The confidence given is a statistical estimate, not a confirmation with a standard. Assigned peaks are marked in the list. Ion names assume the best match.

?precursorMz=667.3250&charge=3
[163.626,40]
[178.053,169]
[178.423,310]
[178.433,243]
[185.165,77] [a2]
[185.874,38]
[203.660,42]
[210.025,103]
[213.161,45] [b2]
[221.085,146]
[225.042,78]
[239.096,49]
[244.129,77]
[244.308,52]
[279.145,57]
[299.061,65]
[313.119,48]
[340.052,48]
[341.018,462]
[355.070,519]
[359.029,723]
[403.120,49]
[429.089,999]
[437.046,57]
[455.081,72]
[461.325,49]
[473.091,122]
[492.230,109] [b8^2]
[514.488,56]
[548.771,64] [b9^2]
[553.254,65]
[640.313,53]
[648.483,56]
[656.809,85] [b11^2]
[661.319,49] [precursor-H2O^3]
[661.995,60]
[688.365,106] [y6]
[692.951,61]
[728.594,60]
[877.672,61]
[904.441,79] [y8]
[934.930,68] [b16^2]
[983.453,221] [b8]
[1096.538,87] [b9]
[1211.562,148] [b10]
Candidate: VIEHIM[Oxidation]EDLDTNADKQL
Est. probability: 75%
Observed mass: 1998.953 Da

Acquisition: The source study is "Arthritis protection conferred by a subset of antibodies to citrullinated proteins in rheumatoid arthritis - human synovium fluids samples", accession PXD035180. The sample was obtained from Homo sapiens. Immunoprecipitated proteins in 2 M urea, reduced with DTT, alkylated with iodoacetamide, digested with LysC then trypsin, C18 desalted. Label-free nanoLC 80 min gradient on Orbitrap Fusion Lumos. The protease used was trypsin. For these measurements the instrument was Orbitrap Fusion Lumos and fragmentation was done by HCD.